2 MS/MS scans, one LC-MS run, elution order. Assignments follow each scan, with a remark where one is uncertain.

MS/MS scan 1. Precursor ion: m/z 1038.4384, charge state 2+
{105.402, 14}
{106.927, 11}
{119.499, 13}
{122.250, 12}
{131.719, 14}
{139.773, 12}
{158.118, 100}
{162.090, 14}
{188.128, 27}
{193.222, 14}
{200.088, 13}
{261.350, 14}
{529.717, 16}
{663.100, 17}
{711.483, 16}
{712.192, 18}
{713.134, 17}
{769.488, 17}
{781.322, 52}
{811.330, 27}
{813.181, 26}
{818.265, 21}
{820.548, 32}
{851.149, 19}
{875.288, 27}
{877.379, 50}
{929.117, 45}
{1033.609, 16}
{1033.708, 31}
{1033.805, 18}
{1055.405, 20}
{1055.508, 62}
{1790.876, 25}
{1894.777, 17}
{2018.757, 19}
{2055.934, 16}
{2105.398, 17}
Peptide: unknown

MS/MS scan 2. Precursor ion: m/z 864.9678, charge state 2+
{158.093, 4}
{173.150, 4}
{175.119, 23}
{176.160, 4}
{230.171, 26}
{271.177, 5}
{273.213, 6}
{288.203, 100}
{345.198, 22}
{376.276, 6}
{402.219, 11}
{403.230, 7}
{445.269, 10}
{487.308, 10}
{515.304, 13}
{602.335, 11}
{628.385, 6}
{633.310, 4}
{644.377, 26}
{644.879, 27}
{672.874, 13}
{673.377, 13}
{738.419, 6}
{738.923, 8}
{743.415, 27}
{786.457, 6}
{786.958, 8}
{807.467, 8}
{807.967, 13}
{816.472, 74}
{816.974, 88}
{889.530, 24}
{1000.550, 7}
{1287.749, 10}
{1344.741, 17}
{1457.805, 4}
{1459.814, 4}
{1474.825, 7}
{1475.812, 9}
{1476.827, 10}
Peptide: no confident match

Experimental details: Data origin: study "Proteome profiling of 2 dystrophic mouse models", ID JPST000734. This one is from Mus musculus. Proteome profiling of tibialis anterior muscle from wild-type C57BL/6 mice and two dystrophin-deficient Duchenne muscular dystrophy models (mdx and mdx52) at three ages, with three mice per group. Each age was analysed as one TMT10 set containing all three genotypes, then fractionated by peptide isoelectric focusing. Conditions of this sample: strain: C57BL/6 background; material: tibialis anterior muscle; health: mixed: healthy and Duchenne muscular dystrophy models; multiplexed genotypes: wild type, mdx, mdx52 (3 mice each); fraction: IEF fraction 27. Digested with trypsin. How were the spectra acquired? On Q Exactive, using HCD.